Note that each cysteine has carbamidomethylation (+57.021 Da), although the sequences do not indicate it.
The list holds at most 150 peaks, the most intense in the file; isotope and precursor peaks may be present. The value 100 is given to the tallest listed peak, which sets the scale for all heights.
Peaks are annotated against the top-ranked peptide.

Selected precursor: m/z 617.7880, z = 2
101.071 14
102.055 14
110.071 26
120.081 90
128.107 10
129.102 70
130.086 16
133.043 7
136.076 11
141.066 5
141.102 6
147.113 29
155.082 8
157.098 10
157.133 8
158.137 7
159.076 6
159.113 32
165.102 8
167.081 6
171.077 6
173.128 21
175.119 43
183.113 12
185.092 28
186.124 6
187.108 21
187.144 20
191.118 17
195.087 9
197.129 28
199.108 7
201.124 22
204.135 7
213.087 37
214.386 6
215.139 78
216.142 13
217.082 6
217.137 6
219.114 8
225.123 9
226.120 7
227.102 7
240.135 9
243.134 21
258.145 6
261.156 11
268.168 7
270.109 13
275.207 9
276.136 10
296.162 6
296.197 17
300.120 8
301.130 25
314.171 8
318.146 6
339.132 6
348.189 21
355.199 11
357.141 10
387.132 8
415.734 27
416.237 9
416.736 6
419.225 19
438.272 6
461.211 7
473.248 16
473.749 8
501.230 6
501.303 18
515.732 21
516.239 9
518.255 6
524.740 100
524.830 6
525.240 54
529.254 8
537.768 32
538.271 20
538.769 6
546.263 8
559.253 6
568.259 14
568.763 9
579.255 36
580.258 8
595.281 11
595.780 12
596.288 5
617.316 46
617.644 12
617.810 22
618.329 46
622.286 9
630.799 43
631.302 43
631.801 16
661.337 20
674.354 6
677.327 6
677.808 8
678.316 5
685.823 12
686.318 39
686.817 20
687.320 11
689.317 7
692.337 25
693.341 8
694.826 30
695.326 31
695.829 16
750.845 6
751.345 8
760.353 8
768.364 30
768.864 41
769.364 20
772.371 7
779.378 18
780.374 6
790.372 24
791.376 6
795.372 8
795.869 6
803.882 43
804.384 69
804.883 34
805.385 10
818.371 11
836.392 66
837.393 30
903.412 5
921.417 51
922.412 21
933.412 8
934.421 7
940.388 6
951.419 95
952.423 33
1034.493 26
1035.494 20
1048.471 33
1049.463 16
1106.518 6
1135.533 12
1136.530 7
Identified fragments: 147.113 y(1) +K, 204.135 y(2) +G, 261.156 y(3) +G, 348.189 y(4) +S, 419.225 y(5) +A, 579.255 y(6) +C, 692.337 y(7) +L, 779.378 y(8) +S, 836.392 y(9) +G, 951.419 y(10) +D, 1048.471 y(11) +P, 524.740 y(11)++, 568.259 y(12)++ +S, 187.108 b(2) +VS, 129.102 y(1)-H2O, 130.086 y(1)-NH3, 186.124 y(2)-H2O, 933.412 y(10)-H2O, 515.732 y(11)-H2O++, 559.253 y(12)-H2O++, 159.113 a(2), 240.135 int(GSL-H2O), 258.145 int(GSL), 270.109 int(PDG), 300.120 int(SPD), 357.141 int(SPDG), 133.043 imm C(cam), 525.240 y(11)++ M+1, 568.763 y(12)++ M+1, 580.258 y(6) M+1, 693.341 y(7) M+1, 837.393 y(9) M+1, 934.421 y(10)-H2O M+1, 952.423 y(10) M+1
Match: VSPDGSLCASGGK (prob. 0.99)
Precursor error: -3.6 ppm
Matched intensity: 31%
Bonds covered: 12 of 12
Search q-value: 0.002
Protein: Small ribosomal subunit protein RACK1 (DPMN_025472, A0A9D4LPD0)
Observed mass: 1233.561 Da
Termini: one end was not made by the enzyme

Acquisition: The sample was obtained from Dreissena rostriformis bugensis. The sample: material: digestive gland. Digestion was done with trypsin. The instrument was Q Exactive HF-X.